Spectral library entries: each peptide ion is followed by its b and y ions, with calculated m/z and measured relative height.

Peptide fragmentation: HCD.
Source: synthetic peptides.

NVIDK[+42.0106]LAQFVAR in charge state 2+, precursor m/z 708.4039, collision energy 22
(1089.61 100%) = y9
(691.39 98%) = y6
(214.12 48%) = b2
(620.35 46%) = y5
(725.42 41%) = b6
(1202.69 41%) = y10
(246.16 40%) = y2
(492.29 38%) = y4
(804.47 35%) = y7
(327.20 34%) = b3
(1170.65 33%) = b10
(601.85 32%) = y10^2
(924.51 27%) = b8
(796.46 24%) = b7
(175.12 21%) = y1
(974.58 21%) = y8
(345.22 20%) = y3
(1071.58 20%) = b9
(612.34 12%) = b5
(1241.69 9%) = b11
(442.23 7%) = b4

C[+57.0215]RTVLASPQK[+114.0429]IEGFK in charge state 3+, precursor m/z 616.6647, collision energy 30
(530.79 100%) = y8^2
(788.41 73%) = b7
(701.38 44%) = b6
(1060.58 32%) = y8
(630.34 25%) = b5
(835.47 23%) = y6
(517.26 20%) = b4
(351.20 18%) = y3
(593.33 17%) = y5
(147.11 14%) = y1
(574.31 14%) = y9^2
(963.53 12%) = y7
(480.25 10%) = y4
(1013.52 6%) = b9
(1147.61 6%) = y9
(315.67 4%) = b5^2
(394.71 4%) = b7^2
(628.33 4%) = b10^2
(294.18 3%) = y2
(418.19 2%) = b3
(418.24 2%) = y6^2
(482.27 2%) = y7^2
(684.87 2%) = b11^2
(1218.65 2%) = y10
(159.07 1%) = b2^2
(443.23 1%) = b8^2

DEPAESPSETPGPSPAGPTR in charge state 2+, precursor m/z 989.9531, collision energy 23
(867.92 100%) = y18^2
(936.49 42%) = y10
(1350.66 18%) = y14
(629.24 17%) = b6
(1043.42 15%) = b10
(542.21 13%) = b5
(1037.54 11%) = y11
(719.35 9%) = y15^2
(598.33 8%) = y6
(675.84 8%) = y14^2
(1437.70 7%) = y15
(413.17 5%) = b4
(430.24 5%) = y4
(942.37 5%) = b9
(782.42 3%) = y8
(783.87 3%) = y16^2
(245.08 2%) = b2
(342.13 2%) = b3
(373.22 2%) = y3
(839.44 2%) = y9
(1166.58 2%) = y12
(175.12 1%) = y1
(932.44 1%) = y19^2
(1253.61 1%) = y13

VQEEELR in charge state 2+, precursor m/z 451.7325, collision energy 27
(675.33 100%) = y5
(228.13 27%) = b2
(803.39 20%) = y6
(546.29 17%) = y4
(288.20 12%) = y2
(402.20 9%) = y6^2
(175.12 7%) = y1
(417.25 7%) = y3
(357.18 2%) = b3

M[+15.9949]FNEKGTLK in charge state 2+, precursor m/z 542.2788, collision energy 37
(147.11 100%) = y1
(418.27 99%) = y4
(789.45 87%) = y7
(936.51 42%) = y8
(260.20 36%) = y2
(295.11 32%) = b2
(361.24 20%) = y3
(675.40 12%) = y6
(546.36 10%) = y5
(468.76 6%) = y8^2
(666.29 6%) = b5

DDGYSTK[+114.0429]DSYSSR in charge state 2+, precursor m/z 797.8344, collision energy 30
(1144.52 100%) = y9
(714.31 65%) = y6
(288.08 56%) = b3
(1057.49 49%) = y8
(956.44 44%) = y7
(599.28 37%) = y5
(682.81 27%) = y11^2
(572.77 25%) = y9^2
(349.18 23%) = y3
(654.30 17%) = y10^2
(231.06 16%) = b2
(529.25 15%) = y8^2
(451.15 13%) = b4
(512.25 13%) = y4
(262.15 9%) = y2
(478.73 8%) = y7^2
(740.32 8%) = y12^2
(175.12 6%) = y1
(538.18 6%) = b5
(881.36 5%) = b7
(996.39 5%) = b8
(1307.59 4%) = y10
(1364.61 4%) = y11
(639.23 2%) = b6
(1246.49 2%) = b10

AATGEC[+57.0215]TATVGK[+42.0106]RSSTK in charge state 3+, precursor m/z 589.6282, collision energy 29
(762.38 100%) = y14^2
(812.90 90%) = y15^2
(669.35 68%) = y12^2
(589.33 34%) = y11^2
(733.87 34%) = y13^2
(143.08 18%) = b2
(538.81 14%) = y10^2
(805.45 12%) = y7
(848.42 8%) = y16^2
(244.13 7%) = b3
(1005.57 6%) = y9
(503.29 5%) = y9^2
(904.52 4%) = y8
(1076.61 4%) = y10
(147.11 3%) = y1
(403.23 3%) = y7^2
(452.76 3%) = y8^2
(248.16 2%) = y2
(1177.65 2%) = y11
(748.43 1%) = y6

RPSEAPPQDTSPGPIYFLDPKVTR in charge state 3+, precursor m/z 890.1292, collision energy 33
(600.38 100%) = y5
(541.27 40%) = b5
(1166.54 22%) = b11
(978.46 21%) = b9
(975.56 19%) = y8
(828.49 11%) = y7
(319.67 9%) = b6^2
(715.41 9%) = y6
(751.92 9%) = y13^2
(1502.84 9%) = y13
(470.24 8%) = b4
(638.33 8%) = b6
(863.44 8%) = b8
(1320.62 8%) = b13
(1405.78 8%) = y12
(300.70 6%) = y5^2
(674.88 6%) = y11^2
(1079.51 6%) = b10
(175.12 5%) = y1
(569.82 5%) = y9^2
(1348.76 5%) = y11
(375.24 4%) = y3
(540.26 4%) = b10^2
(903.48 4%) = y16^2
(1251.71 4%) = y10
(276.17 3%) = y2
(489.74 3%) = b9^2
(703.40 3%) = y12^2
(254.16 2%) = b2
(271.14 2%) = b5^2
(368.19 2%) = b7^2
(432.22 2%) = b8^2
(488.28 2%) = y8^2
(503.33 2%) = y4
(583.78 2%) = b11^2
(765.88 2%) = b15^2
(1589.87 2%) = y14
(358.21 1%) = y6^2
(660.81 1%) = b13^2
(1530.75 1%) = b15

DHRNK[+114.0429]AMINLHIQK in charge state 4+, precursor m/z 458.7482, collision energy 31
(597.79 100%) = b9^2
(654.34 98%) = b10^2
(484.23 95%) = b7^2
(525.31 80%) = y4
(253.09 69%) = b2
(147.11 66%) = y1
(418.71 63%) = b6^2
(388.26 62%) = y3
(540.77 56%) = b8^2
(263.16 42%) = y4^2
(752.44 39%) = y6
(527.30 36%) = y12^3
(383.19 35%) = b5^2
(722.86 30%) = b11^2
(275.17 27%) = y2
(482.25 26%) = b11^3
(638.40 21%) = y5
(534.31 17%) = y9^2
(865.53 17%) = y7
(433.27 15%) = y7^2
(319.70 14%) = y5^2
(498.79 14%) = y8^2
(205.10 13%) = b3^2
(967.45 12%) = b7
(523.24 11%) = b4
(562.63 11%) = b13^3
(262.12 8%) = b4^2
(376.72 8%) = y6^2
(519.94 7%) = b12^3

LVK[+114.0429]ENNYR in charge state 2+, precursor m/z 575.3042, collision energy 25
(469.23 100%) = y6^2
(937.45 77%) = y6
(695.31 43%) = y5
(518.76 36%) = y7^2
(213.16 23%) = b2
(455.30 21%) = b3
(566.27 18%) = y4
(452.23 5%) = y3
(584.34 5%) = b4
(175.12 3%) = y1
(338.18 3%) = y2
(1036.52 3%) = y7
(812.43 2%) = b6

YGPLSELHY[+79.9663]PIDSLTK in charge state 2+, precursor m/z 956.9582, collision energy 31
(846.92 100%) = y14^2
(773.44 96%) = y7
(1140.48 83%) = b9
(448.28 80%) = y4
(248.16 75%) = y2
(875.43 70%) = y15^2
(1153.53 63%) = y9
(1016.47 45%) = y8
(741.85 43%) = y12^2
(1465.64 43%) = b12
(897.45 42%) = b8
(1266.61 37%) = y10
(147.11 33%) = y1
(563.30 32%) = y5
(1482.69 24%) = y12
(318.14 22%) = b3
(776.84 15%) = b13^2
(577.27 13%) = y9^2
(733.32 13%) = b12^2
(1350.61 13%) = b11
(1665.76 11%) = b14
(361.24 9%) = y3
(675.81 9%) = b11^2
(760.39 9%) = b7

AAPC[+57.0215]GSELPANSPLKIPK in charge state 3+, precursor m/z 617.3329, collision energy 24
(854.46 100%) = y16^2
(143.08 27%) = b2
(725.92 27%) = y14^2
(244.17 18%) = y2
(532.83 18%) = y10^2
(805.93 18%) = y15^2
(695.48 9%) = y6